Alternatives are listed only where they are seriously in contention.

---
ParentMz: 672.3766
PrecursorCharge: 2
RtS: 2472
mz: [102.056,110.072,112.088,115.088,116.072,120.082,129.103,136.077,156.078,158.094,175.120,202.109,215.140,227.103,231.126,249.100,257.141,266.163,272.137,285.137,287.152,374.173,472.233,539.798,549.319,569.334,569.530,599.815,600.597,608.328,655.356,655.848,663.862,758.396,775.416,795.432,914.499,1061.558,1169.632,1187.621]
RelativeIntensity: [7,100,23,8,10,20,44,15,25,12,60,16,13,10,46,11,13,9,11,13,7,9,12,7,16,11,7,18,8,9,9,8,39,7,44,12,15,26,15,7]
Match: KHFRPEFLNR (99%)
Modifications: none
Elemental formula: C62H94N20O14
Error: +9.5 ppm
Source protein: ATP-dependent Clp protease ATP-binding subunit ClpC1 (clpC1, A0R574)
Position in protein: 703-712
Precursor neutral mass: 1342.739 Da
Assigned peaks:
imm(E)	102.056
imm(H)	110.072
imm(R-NH3)	112.088
imm(F)	120.082
y1-NH3	158.094
y1	175.120
internal-PE	227.103
internal-HF-CO	257.141
b2	266.163
y2-NH3	272.137
internal-HF	285.137
internal-PEF	374.173
y8++	539.798
y4	549.319
b4	569.334
y9-NH3++	599.815
y9++	608.328
precursor-NH3++	663.862
y6-NH3	758.396
y6	775.416
b6	795.432
y7-NH3	914.499
y8-NH3	1061.558
b9	1169.632

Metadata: The sample was obtained from Mycolicibacterium smegmatis MC2 155. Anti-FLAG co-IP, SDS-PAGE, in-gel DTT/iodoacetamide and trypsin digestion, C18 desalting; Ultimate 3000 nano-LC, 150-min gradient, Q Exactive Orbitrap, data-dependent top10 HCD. Conditions of this sample: strain: MC2155; treatment: anti-FLAG co-immunoprecipitation. The enzyme used for digestion was trypsin. MS used: Q Exactive.